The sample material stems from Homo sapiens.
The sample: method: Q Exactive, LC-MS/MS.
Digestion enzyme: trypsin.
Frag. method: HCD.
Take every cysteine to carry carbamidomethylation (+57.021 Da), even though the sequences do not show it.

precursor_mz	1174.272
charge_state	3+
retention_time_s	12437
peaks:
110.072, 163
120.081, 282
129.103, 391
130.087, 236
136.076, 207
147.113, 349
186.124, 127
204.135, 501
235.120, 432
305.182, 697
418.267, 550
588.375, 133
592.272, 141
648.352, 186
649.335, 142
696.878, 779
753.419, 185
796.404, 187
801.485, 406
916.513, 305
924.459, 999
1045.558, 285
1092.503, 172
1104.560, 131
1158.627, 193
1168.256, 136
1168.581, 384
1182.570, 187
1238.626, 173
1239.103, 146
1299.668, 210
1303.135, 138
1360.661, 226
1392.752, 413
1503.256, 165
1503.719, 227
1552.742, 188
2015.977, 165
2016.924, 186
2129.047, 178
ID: ERSIYFQPPSFYVSAQDLPHIEN(deam)GGVAVLTGK, 90%
Chemical formula: C161H242N40O49
Share of listed intensity explained: 87%
Bond coverage: 15 of 31
Observed mass: 3519.794 Da
Interpreted peaks: 147.113 [y(1)+ +K] | 204.135 [y(2)+ +G] | 305.182 [y(3)+ +T] | 418.267 [y(4)+ +L] | 588.375 [y(6)+ +AV] | 801.485 [y(9)+ +GGV] | 916.513 [y(10)+ +N(deam)] | 1045.558 [y(11)+ +E] | 1158.627 [y(12)+ +I] | 648.352 [y(13)++ +H] | 1392.752 [y(14)+ +P] | 696.878 [y(14)++] | 753.419 [y(15)++ +L] | 649.335 [b(5)+] | 796.404 [b(6)+ +F] | 924.459 [b(7)+ +Q] | 2015.977 [b(17)+] | 2129.047 [b(18)+ +L] | 1238.626 [b(21)++ +PHI] | 1303.135 [b(22)++ +E] | 1360.661 [b(23)++ +N(deam)] | 129.103 [y(1)-H2O+] | 130.087 [y(1)-NH3+] | 186.124 [y(2)-H2O+] | 235.120 [b(4)-NH3++] | 1104.560 [b(19)-H2O++] | 1168.256 [parent-H2O+++] | 1168.581 [parent-NH3+++] | 592.272 [internal-PHIEN(deam)] | 110.072 [immonium H] | 120.081 [immonium F] | 136.076 [immonium Y]